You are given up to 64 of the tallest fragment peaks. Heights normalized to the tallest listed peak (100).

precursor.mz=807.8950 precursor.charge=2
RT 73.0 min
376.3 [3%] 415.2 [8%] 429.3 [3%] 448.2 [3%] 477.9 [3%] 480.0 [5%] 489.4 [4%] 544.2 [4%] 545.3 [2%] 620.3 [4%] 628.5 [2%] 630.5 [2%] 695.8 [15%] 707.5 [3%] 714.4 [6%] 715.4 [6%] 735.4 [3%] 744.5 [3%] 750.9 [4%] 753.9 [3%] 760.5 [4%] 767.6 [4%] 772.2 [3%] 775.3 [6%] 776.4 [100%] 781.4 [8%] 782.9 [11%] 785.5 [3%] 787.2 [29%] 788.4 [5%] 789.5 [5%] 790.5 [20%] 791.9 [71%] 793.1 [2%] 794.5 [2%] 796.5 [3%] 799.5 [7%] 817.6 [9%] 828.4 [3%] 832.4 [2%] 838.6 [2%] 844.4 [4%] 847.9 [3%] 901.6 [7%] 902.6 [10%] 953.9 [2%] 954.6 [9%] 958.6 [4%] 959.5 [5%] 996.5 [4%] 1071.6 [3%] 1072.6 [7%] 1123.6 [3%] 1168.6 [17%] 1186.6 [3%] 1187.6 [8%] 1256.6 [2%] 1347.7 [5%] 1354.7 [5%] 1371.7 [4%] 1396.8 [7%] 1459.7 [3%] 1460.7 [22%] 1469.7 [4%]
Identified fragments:
429.3 → y3
544.2 → y4
714.4 → y6
1256.6 → y11
620.3 → b3
901.6 → b6
958.6 → b7
1071.6 → b8
1186.6 → b9
1459.7 → b11
1168.6 → b9-H2O
760.5 → a5
Likeliest peptide: (tmt)-EM(ox)NPALGIDC(cam)LH
ID confidence: 90%
PTMs: a TMT 6/10/11-plex tag on the N-terminus, oxidation on M2 and carbamidomethylation on C10; Formula: C65[13C]4H112N17[15N]O22S2; Theoretical neutral mass: 1613.7745 Da; Precursor mass error: +0.6 ppm; Intensity explained: 12%; Cleavages seen: 7 of 11; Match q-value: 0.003; Protein: T-complex protein 1 subunit epsilon (CCT5, P48643); Protein positions: 484-495; Protein's organism: Homo sapiens; Precursor neutral mass: 1613.775 Da; Termini: one end was not made by the enzyme; Order not shown by the fragments: M2-N3, P4-L6, C10-L11

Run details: The sample is from Homo sapiens. The sample: run type: fraction series; strain: Jurkat; material: cells; health: T-cell acute lymphoblastic leukemia cell line; time: 4 hours; tmt channels: vehicle (DMSO) x3, ALV1 1 µM, ALV2 1 µM; fraction: 9. The protein sample was treated with trypsin for digestion. Instrument and fragmentation method: Orbitrap Fusion Lumos, CID. Low-resolution MS/MS; allow 0.5 m/z on fragment masses.